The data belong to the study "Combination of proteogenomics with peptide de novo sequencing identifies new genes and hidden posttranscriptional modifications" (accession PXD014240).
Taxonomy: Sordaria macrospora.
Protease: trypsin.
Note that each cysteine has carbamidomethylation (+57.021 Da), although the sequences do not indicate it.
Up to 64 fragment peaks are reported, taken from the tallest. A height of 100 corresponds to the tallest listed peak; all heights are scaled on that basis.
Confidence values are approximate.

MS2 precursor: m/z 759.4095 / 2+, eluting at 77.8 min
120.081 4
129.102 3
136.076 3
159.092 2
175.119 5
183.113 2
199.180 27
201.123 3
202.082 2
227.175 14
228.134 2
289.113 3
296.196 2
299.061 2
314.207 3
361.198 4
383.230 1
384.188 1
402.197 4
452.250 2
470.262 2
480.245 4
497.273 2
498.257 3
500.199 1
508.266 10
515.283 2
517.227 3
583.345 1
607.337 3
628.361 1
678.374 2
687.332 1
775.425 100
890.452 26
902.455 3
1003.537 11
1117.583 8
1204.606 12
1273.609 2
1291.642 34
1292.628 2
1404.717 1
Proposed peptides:
* ILSSNLDPAVFWR, 99%
Formula: C71H108N18O19
Mass error: +0.4 ppm
Cleavages seen: 12 of 12
Taxon: Sordaria macrospora
Measured neutral mass: 1516.804 Da
Explained peaks:
F immonium 120.081
W immonium 159.092
y1 175.119
LS-H2O internal 183.113
a2 199.180
LS internal 201.123
SN internal 202.082
b2 227.175
NL internal 228.134
SSN internal 289.113
b3-H2O 296.196
b3 314.207
y2 361.198
b4-H2O 383.230
LSSN internal 402.197
b5-H2O 497.273
b5-NH3 498.257
y3 508.266
b5 515.283
y4 607.337
b6 628.361
y5 678.374
y6 775.425
y7 890.452
y8 1003.537
y9 1117.583
y10 1204.606
y11 1291.642
y12 1404.717